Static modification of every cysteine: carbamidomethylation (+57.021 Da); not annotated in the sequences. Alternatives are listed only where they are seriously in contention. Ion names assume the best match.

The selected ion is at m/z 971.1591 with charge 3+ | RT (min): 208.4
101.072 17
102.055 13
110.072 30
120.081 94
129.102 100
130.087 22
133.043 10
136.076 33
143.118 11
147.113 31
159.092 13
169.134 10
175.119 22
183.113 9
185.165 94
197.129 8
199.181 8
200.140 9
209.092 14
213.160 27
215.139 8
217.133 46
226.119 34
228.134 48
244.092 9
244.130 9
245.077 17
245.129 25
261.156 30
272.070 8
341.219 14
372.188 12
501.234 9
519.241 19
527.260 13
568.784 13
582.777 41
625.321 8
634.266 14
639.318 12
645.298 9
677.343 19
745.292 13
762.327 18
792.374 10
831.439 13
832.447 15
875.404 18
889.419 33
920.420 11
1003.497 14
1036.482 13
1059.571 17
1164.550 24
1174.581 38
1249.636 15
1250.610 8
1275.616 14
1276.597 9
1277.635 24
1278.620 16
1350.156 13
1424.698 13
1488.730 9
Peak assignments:
- 129.10: y1-18
- 120.08: Imm-F
- 185.17: a2
- 147.11: y1
- 261.16: y2
- 213.16: b2
- 130.09: y1-17
- 519.24: y4
- 677.34: internal PFFER
- 875.40: y7
- 762.33: y6
- 101.07: Imm-Q
- 1003.50: y8
- 1275.62: y11
- 634.27: y5
- 1350.16: y22^2+
- 102.06: Imm-E
- 372.19: y3-18
- 244.13: y2-17
- 501.23: y4-18
Peptide call: VLPFFERPDFQLFTGNKIQDEENK
Probability correct: 0.90
Modified residues: none | Elemental formula: C134H199N33O40 | Calculated mass: 2910.4552 Da | Precursor error: +0.1 ppm | Cleavages seen: 9 of 23 | Source protein: ERO1-like protein alpha (ERO1A, Q96HE7)

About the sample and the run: The sample was obtained from Homo sapiens. Conditions of this sample: material: peripheral blood mononuclear cells; treatment: inflammatory stimulation; extract: cytoplasmic protein fraction; method: Q Exactive, shotgun LC-MS/MS. Protease for the digest: trypsin. The experiment used HCD for fragmentation.